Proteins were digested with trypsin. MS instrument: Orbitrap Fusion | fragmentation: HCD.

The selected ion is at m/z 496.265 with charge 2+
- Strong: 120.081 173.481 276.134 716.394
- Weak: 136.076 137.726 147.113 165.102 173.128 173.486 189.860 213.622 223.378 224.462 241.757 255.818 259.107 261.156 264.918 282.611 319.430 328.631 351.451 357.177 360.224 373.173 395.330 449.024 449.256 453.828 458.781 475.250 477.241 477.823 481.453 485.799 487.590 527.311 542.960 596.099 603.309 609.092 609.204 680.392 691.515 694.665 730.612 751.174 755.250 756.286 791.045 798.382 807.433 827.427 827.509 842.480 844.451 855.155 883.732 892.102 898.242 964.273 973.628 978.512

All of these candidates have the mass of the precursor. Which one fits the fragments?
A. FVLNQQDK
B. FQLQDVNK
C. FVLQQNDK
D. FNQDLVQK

Answer: B (FQLQDVNK). Totals of matched b and y ions: 3 for A, 8 for B, 3 for C and 2 for D.

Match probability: 0.99
Annotation:
* 120.08 = Imm-F
* 147.11 = y1
* 259.11 = b2-NH3
* 261.16 = y2
* 276.13 = b2
* 357.18 = internal-LQD
* 360.22 = y3
* 475.25 = y4
* 603.31 = y5
* 716.39 = y6
* 827.43 = y7-NH3
* 844.45 = y7